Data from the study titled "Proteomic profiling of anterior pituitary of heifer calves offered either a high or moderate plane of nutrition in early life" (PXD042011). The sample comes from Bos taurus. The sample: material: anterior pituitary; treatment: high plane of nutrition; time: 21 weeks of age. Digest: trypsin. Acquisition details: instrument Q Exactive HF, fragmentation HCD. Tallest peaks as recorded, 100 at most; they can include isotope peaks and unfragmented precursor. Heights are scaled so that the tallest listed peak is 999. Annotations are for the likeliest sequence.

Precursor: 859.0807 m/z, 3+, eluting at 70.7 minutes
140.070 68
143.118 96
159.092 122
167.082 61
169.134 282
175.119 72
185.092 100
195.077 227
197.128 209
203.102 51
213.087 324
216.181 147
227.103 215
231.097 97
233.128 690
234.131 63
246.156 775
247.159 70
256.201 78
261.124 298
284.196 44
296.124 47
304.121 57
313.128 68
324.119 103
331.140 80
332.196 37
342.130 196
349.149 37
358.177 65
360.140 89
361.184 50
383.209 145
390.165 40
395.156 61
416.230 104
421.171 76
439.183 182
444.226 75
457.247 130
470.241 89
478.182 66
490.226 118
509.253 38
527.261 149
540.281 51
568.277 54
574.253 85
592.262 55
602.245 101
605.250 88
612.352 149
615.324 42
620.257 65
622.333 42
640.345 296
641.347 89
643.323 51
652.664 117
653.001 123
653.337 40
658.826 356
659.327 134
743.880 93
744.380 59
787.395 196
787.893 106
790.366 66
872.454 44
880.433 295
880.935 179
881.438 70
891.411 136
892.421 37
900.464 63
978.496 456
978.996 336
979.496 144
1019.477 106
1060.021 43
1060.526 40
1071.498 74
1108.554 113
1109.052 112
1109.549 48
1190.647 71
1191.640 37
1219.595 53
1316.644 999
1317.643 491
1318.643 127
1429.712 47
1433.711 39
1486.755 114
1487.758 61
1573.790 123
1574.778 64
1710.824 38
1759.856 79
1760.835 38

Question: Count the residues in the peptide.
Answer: Peptide length = 22 residues.

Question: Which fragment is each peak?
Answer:
y(11) 1316.64
y(2) 246.16
int(PY-CO) 233.13
y(11) isotope 1317.64
y(17) 2+ 978.50
y(11) 2+ 658.83
y(17) 2+ isotope 979.00
b(2)-H2O 213.09
int(PY) 261.12
int(PVWSGL) 640.35
y(15) 2+ 880.43
int(PV-CO) 169.13
int(EP) 227.10
int(PV) 197.13
y(14) 2+ 787.40
b(3)-H2O 342.13
b(4)-H2O 439.18
y(15) 2+ isotope 880.94
int(PVWSG) 527.26
int(PVW) 383.21
y(17) 2+ 2nd isotope 979.50
y(7) 891.41
y(11) 2+ isotope 659.33
int(PYPV) 457.25
y(11) 2nd isotope 1318.64
y(14) 1573.79
imm(W) 159.09
y(4) 490.23
y(13) 1486.76
y(19) 2+ 1108.55
y(19) 2+ isotope 1109.05
y(14) 2+ isotope 787.89
y(8) 1019.48
b(5)-H2O 602.25
int(PS) 185.09
b(2) 231.10
y(13) 2+ 743.88
b(3) 360.14
int(PVWS) 470.24
int(PVWSGL) isotope 641.35
y(5) 605.25
int(WSG) 331.14
y(15) 1759.86
int(WSGL) 444.23
y(1) 175.12
y(15) 2+ 2nd isotope 881.44
y(2) isotope 247.16
int(WSG-H2O) 313.13
y(6) 790.37
b(5) 620.26
int(PYP) 358.18
int(PY-CO) isotope 234.13
y(13) isotope 1487.76
int(PS-H2O) 167.08
y(13) 2+ isotope 744.38
a(5) 592.26
y(10) 1219.60
a(2) 203.10
int(PYPVW) 643.32
y(3) 361.18
y(19) 2+ 2nd isotope 1109.55
y(18) 2+ 1060.02
y(18) 2+ isotope 1060.53
int(EPY) 390.17
y(7) isotope 892.42

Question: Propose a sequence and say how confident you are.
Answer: ETEPYPVWSGLPSLQTK[Carbamidomethyl]DEDAR
Confidence: 0.90
Other candidates: n/a

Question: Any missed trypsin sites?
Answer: No, none.

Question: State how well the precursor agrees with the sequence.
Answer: m/z (calc) = 859.0819; error = -1.4 ppm.